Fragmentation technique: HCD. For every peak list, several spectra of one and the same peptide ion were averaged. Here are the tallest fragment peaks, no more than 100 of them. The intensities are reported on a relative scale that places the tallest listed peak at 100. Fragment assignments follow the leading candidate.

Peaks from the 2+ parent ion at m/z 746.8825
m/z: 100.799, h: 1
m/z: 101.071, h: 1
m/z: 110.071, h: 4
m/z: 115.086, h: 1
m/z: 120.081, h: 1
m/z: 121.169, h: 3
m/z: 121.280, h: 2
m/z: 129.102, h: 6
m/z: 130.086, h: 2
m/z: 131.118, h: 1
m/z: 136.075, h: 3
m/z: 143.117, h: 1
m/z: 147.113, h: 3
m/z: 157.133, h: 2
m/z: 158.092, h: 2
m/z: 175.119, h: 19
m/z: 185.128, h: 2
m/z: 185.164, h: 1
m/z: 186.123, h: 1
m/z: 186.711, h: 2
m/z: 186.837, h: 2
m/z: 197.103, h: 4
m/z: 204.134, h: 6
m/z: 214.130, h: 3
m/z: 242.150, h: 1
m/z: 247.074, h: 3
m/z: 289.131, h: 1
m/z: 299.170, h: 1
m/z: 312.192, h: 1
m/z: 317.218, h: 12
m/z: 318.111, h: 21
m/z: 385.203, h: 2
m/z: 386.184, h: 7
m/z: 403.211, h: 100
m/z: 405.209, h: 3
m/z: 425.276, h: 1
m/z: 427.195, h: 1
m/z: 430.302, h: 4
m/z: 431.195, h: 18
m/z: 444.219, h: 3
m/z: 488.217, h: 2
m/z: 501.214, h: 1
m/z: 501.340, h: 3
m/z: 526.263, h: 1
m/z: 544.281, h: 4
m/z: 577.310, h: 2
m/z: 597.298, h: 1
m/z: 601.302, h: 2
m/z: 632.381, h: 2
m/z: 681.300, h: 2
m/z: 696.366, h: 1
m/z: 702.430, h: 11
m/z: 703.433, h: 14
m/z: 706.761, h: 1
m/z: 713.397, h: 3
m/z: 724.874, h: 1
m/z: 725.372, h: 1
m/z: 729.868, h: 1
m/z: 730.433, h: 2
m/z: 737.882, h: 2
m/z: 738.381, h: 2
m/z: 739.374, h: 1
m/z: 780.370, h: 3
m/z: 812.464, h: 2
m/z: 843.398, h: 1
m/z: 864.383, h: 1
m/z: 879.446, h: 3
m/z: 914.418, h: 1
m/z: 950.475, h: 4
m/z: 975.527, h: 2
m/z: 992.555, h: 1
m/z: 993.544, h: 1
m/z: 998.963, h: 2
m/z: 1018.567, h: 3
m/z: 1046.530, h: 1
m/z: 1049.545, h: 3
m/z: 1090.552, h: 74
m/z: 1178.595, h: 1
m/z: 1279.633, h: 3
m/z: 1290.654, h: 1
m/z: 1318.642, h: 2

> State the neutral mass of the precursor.
In daltons, 1491.750, from (m/z − 1.00728) × 2.

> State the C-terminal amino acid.
R, that is, arginine.

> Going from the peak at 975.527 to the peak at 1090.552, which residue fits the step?
Subtraction gives 115.025, which matches the residue mass of aspartate (D) (115.027).

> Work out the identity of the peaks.
403.211: y3; 1090.552: b10; 175.119: y1; 386.184: y3-NH3; 950.475: y8; 197.103: b2-NH3; 444.219: b4; 1049.545: y9; 1279.633: y11; 136.075: Y immonium; 214.130: b2; 780.370: y6; 879.446: y7; 713.397: b7; 738.381: p-H2O²⁺ iso1; 812.464: b8; 385.203: y3-H2O; 1318.642: b12; 737.882: p-H2O²⁺; 681.300: y5; 975.527: b9; 158.092: y1-NH3; 427.195: b4-NH3; 597.298: b6-NH3; 526.263: b5-NH3; 289.131: y2-NH3; 696.366: b7-NH3; 1178.595: y10; 1290.654: a12; 501.214: y4-NH3

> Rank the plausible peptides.
GRTEVAVVYDPMR
Match confidence: 0.99